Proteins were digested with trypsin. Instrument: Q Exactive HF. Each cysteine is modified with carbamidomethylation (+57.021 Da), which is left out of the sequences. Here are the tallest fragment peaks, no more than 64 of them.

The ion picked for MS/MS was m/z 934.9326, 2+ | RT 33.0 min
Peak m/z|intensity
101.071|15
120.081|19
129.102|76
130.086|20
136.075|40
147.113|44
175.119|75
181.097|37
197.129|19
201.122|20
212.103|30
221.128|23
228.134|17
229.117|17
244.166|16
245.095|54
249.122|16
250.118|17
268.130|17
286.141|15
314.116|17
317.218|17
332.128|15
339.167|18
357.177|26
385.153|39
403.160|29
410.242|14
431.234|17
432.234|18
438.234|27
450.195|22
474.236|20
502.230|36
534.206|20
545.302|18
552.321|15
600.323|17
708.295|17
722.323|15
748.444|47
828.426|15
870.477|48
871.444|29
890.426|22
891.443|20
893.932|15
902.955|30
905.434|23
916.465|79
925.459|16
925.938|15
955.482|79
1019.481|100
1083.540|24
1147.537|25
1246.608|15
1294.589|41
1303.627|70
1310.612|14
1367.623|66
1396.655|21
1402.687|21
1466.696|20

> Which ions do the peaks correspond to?
175.119 (y1 +R), 708.295 (y6), 1019.481 (y9 +PTL), 1147.537 (y10 +Q), 1310.612 (y11 +Y), 1367.623 (y12 +G), 1466.696 (y13 +V), 245.095 (b2 +M[Oxidation]P), 332.128 (b3 +S), 403.160 (b4 +A), 502.230 (b5 +V), 722.323 (b7 +GY), 955.482 (y9-CH4SO), 1083.540 (y10-CH4SO), 1246.608 (y11-CH4SO), 1303.627 (y12-CH4SO), 1402.687 (y13-CH4SO), 181.097 (b2-CH4SO), 268.130 (b3-CH4SO), 314.116 (b3-H2O), 339.167 (b4-CH4SO), 385.153 (b4-H2O), 438.234 (b5-CH4SO), 474.236 (a5), 925.938 (parent-H2O^2+), 228.134 (int AVG), 101.071 (imm(Q)), 136.075 (imm(Y))

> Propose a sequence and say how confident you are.
M[Oxidation]PSAVGYQPTLAEEM[Oxidation]GR - high, 98%

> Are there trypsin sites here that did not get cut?
It has none.

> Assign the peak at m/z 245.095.
Peak m/z 245.095 -> b2: the first 2 residues (MP), charge 1+.

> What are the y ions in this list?
y1, y6, y9, y10, y11, y12 and y13.

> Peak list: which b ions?
b2, b3, b4, b5 and b7.